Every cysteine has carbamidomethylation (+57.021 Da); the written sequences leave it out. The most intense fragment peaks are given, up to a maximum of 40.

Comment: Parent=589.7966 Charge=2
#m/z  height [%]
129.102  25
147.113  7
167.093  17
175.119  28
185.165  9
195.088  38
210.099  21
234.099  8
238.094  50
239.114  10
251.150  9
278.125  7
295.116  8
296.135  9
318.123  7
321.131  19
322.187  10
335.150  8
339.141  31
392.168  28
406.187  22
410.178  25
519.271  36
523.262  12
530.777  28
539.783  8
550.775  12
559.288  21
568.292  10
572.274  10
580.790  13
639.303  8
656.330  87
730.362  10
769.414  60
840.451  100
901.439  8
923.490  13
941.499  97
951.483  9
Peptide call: (carb)-GHTALHLACR (high, 99%)
Modifications: carbamylation on the N-terminus | Molecular formula: C48H79N19O14S | Calculated monoisotopic mass: 1177.5775 Da | From protein: NF-kappa-B inhibitor beta (NFKBIB, Q15653) | Location: 127-136 | Protein's organism: Homo sapiens | Order not fixed by the main ion series: none
Labelled peaks: 175.119 y1 | 210.099 a2 | 238.094 b2 | 239.114 internal HT | 251.150 internal LH | 318.123 y2-17 | 321.131 b3-18 | 322.187 internal ALH | 335.150 y2 | 339.141 b3 | 392.168 b4-18 | 406.187 y3 | 410.178 b4 | 519.271 y4 | 523.262 b5 | 530.777 y9-18^2 | 539.783 y9^2 | 580.790 p-18^2 | 639.303 y5-17 | 656.330 y5 | 769.414 y6 | 840.451 y7 | 923.490 y8-18 | 941.499 y8

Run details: The specimen is from Homo sapiens. Recorded for this sample: clinical group: histologically normal; time: adult; material: natural killer cells; extract: basic reversed-phase peptide fractionation; method: basic reversed-phase fractionation, LTQ Orbitrap Elite; fraction: 13. Protease: trypsin. The technique used to fragment the peptides was HCD.